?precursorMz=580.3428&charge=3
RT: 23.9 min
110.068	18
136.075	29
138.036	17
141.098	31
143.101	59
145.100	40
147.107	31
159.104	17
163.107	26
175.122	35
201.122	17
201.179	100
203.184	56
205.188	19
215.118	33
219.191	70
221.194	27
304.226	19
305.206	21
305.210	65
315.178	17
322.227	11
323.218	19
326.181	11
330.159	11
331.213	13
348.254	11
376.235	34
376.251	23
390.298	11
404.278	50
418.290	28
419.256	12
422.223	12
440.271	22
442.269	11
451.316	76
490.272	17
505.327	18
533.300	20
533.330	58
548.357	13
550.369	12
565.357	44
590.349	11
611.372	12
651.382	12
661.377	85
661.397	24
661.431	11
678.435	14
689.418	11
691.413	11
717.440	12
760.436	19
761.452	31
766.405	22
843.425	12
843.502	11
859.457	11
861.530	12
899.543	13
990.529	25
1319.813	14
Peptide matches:
#1 [+304.2054]-VEQVTEALNK[+304.2054] [confident, 99%]
Mods: an iTRAQ 8-plex tag on the N-terminus and an iTRAQ 8-plex tag on K10
Elemental formula: C62[13C]14H131N19[15N]2O24
Protein: Sucrose-phosphatase (Ahy_A02g005746, A0A445E7P4)
Protein positions: 139-148
Protein's organism: Arachis hypogaea
Residues whose order the peaks leave open: T5-E6
Fragment matches:
305.210 → whole tag
331.213 → y3-NH3 2+
404.278 → b1
451.316 → y1
505.327 → a2
533.330 → b2
565.357 → y2
661.377 → b3
678.435 → y3
760.436 → b4
990.529 → b6

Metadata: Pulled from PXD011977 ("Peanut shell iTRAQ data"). Sampled organism(s): Arachis hypogaea. Recorded for this sample: run type: fraction series; material: shell; extract: high-pH reversed-phase peptide fraction; itraq channels: mixed treatment conditions. The proteins were cleaved with trypsin. Note that the instrument was TripleTOF 5600.